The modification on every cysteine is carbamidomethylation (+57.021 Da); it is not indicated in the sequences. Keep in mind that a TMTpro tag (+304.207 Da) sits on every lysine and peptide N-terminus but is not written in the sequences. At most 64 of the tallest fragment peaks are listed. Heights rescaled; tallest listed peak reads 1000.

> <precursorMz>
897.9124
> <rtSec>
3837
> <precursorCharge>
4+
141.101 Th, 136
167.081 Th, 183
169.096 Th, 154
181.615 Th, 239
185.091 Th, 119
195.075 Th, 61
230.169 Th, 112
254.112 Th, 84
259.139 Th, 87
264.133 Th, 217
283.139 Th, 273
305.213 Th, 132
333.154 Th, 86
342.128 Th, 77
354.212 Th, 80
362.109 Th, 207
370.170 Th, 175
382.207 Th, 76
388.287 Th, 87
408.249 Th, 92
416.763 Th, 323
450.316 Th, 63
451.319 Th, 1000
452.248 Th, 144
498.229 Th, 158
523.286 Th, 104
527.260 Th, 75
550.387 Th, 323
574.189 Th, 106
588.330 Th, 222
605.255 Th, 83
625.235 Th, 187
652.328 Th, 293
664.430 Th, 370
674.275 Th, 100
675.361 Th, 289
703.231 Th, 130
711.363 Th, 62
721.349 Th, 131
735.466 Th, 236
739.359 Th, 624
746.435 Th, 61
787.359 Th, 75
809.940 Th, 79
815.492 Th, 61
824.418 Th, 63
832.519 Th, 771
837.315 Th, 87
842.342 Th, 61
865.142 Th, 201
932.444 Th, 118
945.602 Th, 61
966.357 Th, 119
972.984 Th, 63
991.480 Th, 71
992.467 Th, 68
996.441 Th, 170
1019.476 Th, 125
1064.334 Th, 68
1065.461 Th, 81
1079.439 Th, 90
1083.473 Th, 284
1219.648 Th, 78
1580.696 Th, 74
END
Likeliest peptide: M[+15.9949]AESPCSPSGQQPPS[+79.9663]PPS[+79.9663]PDELPANVK (0.90)
Mods: oxidation on M1, phosphorylation on S15 and phosphorylation on S18; Molecular formula: C134[13C]14H238N34[15N]4O56P2S2; Calculated mass: 3587.6212 Da; Matched intensity: 75%; Backbone bonds with an ion: 14 of 26; Species: Homo sapiens; Stretches of unproven order: P5-C6, P8-Q12, P13-S15, P16-E21
Labelled peaks: 451.319: y1 | 832.519: y5 | 739.359: b4 | 664.430: y3 | 550.387: y2 | 416.763: y5++ | 652.328: b3 | 675.361: b4-CH4SO | 1083.473: b7 | 283.139: PAN internal | 735.466: y4 | 588.330: b3-CH4SO | 362.109: PPS[+79.9663] internal | 167.081: SP-H2O internal | 370.170: PSGQ internal | 996.441: b6 | 498.229: PSGQQ internal | 169.096: PA internal | 452.248: b1 | 141.101: PA-CO internal | 305.213: whole tag | 721.349: b4-H2O | 703.231: PPS[+79.9663]PDE internal | 1019.476: b7-CH4SO | 185.091: SP internal | 932.444: b6-CH4SO | 574.189: PPS[+79.9663]PD internal | 523.286: b2 | 408.249: y5-NH3++ | 1065.461: b7-H2O | 342.128: PDE internal | 382.207: PANV internal | 1580.696: b12 | 824.418: y12++ | 711.363: a4 | 815.492: y5-NH3 | 945.602: y6

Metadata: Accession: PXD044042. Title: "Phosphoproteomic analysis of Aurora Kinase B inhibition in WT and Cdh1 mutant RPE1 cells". organism=Homo sapiens. The sample: strain: RPE1; material: cells; tmt mix: wild type and Cdh1 mutant, barasertib and untreated. Proteolysis was carried out with trypsin. The instrument in this experiment was Orbitrap Eclipse; ions were fragmented by HCD.